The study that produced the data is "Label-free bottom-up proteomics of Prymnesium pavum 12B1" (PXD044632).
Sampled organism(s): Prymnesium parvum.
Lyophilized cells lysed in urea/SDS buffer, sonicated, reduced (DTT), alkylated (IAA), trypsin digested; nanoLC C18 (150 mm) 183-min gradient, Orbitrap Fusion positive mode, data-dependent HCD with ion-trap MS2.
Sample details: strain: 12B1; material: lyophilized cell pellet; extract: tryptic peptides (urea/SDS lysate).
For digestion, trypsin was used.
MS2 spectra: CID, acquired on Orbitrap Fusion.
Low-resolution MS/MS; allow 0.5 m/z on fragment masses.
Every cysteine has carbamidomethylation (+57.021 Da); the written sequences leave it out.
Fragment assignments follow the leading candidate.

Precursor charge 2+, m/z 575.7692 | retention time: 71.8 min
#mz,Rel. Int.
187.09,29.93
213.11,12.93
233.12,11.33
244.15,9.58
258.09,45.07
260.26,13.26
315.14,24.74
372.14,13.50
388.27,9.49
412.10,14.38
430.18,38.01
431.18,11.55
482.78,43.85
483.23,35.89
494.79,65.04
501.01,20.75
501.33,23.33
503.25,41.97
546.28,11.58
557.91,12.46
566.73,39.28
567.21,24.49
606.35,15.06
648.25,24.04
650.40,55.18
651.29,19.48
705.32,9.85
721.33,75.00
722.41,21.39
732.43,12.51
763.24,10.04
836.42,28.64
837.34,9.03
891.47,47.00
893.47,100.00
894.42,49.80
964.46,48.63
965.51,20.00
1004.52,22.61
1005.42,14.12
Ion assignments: {"260.26": "y2", "388.27": "y3", "503.25": "y4", "650.40": "y5", "721.33": "y6", "836.42": "y7", "893.47": "y8", "964.46": "y9", "482.78": "y9^2", "187.09": "b2", "258.09": "b3", "315.14": "b4", "430.18": "b5", "501.33": "b6", "648.25": "b7", "763.24": "b8", "891.47": "b9", "1004.52": "b10", "412.10": "b5-H2O", "566.73": "p-H2O^2", "431.18": "b5 M+1", "651.29": "y5 M+1", "722.41": "y6 M+1", "837.34": "y7 M+1", "894.42": "y8 M+1", "965.51": "y9 M+1", "1005.42": "b10 M+1"}
ID: DAAGDAFDQLK [0.99]
Modified residues: none
Elemental formula: C49H75N13O19
Precursor mass error: -5.5 ppm
Explained intensity: 78%
Backbone bonds with an ion: 9 of 10
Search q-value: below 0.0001
Protein's organism: Prymnesium parvum